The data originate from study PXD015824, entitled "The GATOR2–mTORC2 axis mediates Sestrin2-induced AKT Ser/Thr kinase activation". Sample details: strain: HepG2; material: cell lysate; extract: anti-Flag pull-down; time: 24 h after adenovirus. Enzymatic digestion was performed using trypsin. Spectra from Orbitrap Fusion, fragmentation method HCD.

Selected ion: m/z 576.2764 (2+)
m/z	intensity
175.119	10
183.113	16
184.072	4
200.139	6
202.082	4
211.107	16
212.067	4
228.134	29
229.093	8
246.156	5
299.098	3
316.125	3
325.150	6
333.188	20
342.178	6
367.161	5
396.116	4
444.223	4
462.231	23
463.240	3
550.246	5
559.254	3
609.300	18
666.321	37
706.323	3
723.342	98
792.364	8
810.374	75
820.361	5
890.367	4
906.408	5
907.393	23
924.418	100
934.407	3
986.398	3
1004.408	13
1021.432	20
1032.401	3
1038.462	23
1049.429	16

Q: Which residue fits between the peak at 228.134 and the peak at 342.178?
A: Delta = 114.044; match: asparagine (N) (residue mass 114.043).

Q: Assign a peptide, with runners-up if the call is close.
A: LNNSGGFESAR
Reliability: confident, 99%

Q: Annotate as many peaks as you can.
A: y1 (175.119); y2 (246.156); y3 (333.188); y4 (462.231); y5 (609.300); y6 (666.321); y7 (723.342); y8 (810.374); y9 (924.418); y10 (1038.462); b2 (228.134); b3 (342.178); y4-H2O (444.223); y7-NH3 (706.323); y8-H2O (792.364); y9-NH3 (907.393); y10-NH3 (1021.432); b2-NH3 (211.107); b3-NH3 (325.150); a2 (200.139); NS-H2O internal (184.072); NS internal (202.082); NN internal (229.093); NNS internal (316.125)

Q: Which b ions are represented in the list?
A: b2 and b3.

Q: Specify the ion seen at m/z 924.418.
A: At m/z 924.418: y9, corresponding to the last 9 residues (NSGGFESAR), charge 1+.

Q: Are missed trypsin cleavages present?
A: Missed cleavages: none.